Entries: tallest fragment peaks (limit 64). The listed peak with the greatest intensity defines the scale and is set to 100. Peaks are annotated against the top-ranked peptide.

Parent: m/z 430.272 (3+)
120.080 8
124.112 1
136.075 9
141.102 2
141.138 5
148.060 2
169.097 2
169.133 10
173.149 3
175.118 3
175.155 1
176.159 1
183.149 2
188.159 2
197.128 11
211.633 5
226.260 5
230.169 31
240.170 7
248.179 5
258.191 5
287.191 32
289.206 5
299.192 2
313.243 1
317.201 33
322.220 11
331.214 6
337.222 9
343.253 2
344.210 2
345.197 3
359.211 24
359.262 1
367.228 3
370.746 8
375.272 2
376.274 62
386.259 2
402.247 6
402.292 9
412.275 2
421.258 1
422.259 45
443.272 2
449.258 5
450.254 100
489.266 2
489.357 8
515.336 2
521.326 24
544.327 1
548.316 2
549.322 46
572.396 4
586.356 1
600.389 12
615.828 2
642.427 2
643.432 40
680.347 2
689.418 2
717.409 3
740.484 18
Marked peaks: 376.274 (y1), 489.357 (y2), 572.396 (y3), 643.432 (y4), 322.220 (y4^2+), 740.484 (y5), 370.746 (y5^2+), 287.191 (b1), 450.254 (b2), 549.322 (b3), 717.409 (b5), 422.259 (a2), 521.326 (a3), 689.418 (a5), 141.102 (int. PA-CO), 169.097 (int. PA), 169.133 (int. VP-CO), 197.128 (int. VP), 136.075 (immonium Y), 230.169 (intact tag)
Interpretation: [+229.1629]-GYVPAT[-18.0106]IK[+229.1629] [strong, 90%]
Monoisotopic mass: 1287.7957 Da
Matched intensity: 70%
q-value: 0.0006
Species: Homo sapiens
Observed mass: 1287.794 Da
Residues the ladder does not order: none

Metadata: The material is from Homo sapiens. Sample details: strain: SaOS-2; material: osteosarcoma cells; tmt mix: MST4 overexpression and empty vector control, three replicates each. Digestion protease: trypsin. Spectra from Orbitrap Fusion, fragmentation method HCD.